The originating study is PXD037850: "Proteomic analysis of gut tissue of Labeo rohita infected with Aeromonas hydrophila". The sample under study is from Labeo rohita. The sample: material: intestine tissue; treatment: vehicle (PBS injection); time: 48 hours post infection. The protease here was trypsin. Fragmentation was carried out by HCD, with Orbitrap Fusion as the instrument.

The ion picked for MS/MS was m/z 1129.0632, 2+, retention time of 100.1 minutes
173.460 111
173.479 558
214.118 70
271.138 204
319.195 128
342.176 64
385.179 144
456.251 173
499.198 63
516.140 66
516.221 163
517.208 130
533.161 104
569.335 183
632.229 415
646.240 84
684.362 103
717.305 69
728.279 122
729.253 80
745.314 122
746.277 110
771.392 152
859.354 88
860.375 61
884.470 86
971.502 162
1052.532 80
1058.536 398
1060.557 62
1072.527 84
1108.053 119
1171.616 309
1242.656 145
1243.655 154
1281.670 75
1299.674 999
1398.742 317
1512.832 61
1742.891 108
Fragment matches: 319.195 [y3 +ATK] | 456.251 [y4 +H] | 569.335 [y5 +L] | 684.362 [y6 +D] | 771.392 [y7 +S] | 884.470 [y8 +L] | 971.502 [y9 +S] | 1058.536 [y10 +S] | 1171.616 [y11 +L] | 1242.656 [y12 +A] | 1299.674 [y13 +G] | 1398.742 [y14 +V] | 214.118 [b2 +(carb)-AV] | 271.138 [b3 +G] | 385.179 [b4 +N] | 516.221 [b5 +M] | 746.277 [b7 +DD] | 859.354 [b8 +L] | 1281.670 [y13-H2O] | 499.198 [b5-NH3] | 729.253 [b7-NH3] | 1243.655 [y12 isotope]
Proposed peptide: (carb)-AVGNMDDLVGALSSLSDLHATK
Conf.: good, 90%
Mods: carbamylation on the N-terminus; Chemical formula: C94H157N27O35S; Theoretical neutral mass: 2256.1056 Da; Matched intensity: 64%; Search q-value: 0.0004; From protein: Hemoglobin subunit alpha-like protein (ROHU_017593, A0A498NG19); Protein's organism: Labeo rohita; Order not shown by the fragments: A1-V2, A20-K22